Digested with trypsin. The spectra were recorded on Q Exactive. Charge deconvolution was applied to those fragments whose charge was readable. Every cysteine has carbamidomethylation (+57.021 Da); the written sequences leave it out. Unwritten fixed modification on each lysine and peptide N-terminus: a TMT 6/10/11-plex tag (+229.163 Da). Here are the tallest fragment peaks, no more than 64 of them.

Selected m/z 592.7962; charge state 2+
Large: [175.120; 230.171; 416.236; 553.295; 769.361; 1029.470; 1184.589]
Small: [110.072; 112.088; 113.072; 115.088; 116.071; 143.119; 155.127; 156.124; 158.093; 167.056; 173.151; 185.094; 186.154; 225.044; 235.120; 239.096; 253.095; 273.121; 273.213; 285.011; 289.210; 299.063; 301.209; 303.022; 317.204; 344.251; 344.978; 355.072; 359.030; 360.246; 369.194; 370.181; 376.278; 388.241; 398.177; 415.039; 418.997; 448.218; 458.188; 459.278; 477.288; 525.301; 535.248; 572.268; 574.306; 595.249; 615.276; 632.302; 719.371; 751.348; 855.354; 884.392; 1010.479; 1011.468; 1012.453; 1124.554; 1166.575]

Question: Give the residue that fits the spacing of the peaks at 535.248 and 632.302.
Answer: The gap amounts to 97.054; the matching residue is proline (P) at residue mass 97.053.

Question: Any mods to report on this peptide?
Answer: None to report.

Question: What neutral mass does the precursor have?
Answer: That works out to 1183.578 Da: (m/z − 1.00728) × 2.

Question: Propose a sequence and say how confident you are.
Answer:
* ADHPSGTDR	secure, 99%

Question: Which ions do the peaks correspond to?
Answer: imm. H = 110.07, imm. R-NH3 = 112.09, y1-NH3 = 158.09, y1 = 175.12, int PS = 185.09, whole tag = 230.17, int HP = 235.12, int DH = 253.10, y2-NH3 = 273.12, a1 = 273.21, b1 = 301.21, b5^2 = 369.19, a2 = 388.24, b2 = 416.24, y4 = 448.22, int PSGTD = 458.19, a3 = 525.30, y5 = 535.25, b3 = 553.30, y6-NH3 = 615.28, y6 = 632.30, b5-H2O = 719.37, y7-H2O = 751.35, y7 = 769.36, y8 = 884.39, b8 = 1010.48, p = 1184.59